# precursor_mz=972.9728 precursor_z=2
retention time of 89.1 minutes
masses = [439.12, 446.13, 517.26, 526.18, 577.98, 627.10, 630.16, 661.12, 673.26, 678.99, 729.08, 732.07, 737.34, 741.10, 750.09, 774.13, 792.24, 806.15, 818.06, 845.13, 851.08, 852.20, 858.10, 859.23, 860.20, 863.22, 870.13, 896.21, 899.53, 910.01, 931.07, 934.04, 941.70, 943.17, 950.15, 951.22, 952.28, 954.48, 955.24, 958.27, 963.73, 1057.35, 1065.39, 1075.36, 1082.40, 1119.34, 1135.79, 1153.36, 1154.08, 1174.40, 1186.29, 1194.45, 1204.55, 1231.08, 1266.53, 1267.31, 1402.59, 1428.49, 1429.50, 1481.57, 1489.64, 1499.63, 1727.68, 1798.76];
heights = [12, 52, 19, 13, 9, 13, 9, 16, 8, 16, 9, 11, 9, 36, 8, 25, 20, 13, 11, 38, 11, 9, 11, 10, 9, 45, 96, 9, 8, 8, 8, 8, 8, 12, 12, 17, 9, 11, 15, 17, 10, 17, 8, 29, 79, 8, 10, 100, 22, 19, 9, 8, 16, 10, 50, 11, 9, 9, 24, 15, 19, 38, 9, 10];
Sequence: LTGDEYLAIVENTSYEK
Reliability: very strong
Other possibilities: none
Modifications: none
Molecular formula: C86H133N19O32
Mass error: -2.8 ppm
Bond coverage: 10 of 16
Neutral mass: 1943.931 Da
Residues whose order the peaks leave open: L1-E5, I9-V10, Y15-E16
Peaks accounted for: {"y3": 439.12, "y4": 526.18, "y5": 627.10, "b6-H2O": 661.12, "b6": 678.99, "y6": 741.10, "b7-H2O": 774.13, "b7": 792.24, "b8-H2O": 845.13, "b8": 863.22, "y7": 870.13, "y8-H2O": 951.22, "b9-H2O": 958.27, "p-H2O^2": 963.73, "b10-H2O": 1057.35, "y9-NH3": 1065.39, "b10": 1075.36, "y9": 1082.40, "y10": 1153.36, "b11": 1204.55, "y11": 1266.53, "y12": 1429.50, "b16": 1798.76}

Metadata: Cleaved with trypsin. Instrument: Orbitrap Fusion Lumos (fragmentation by CID). Fragments were measured at unit resolution, so match them within 0.5 m/z.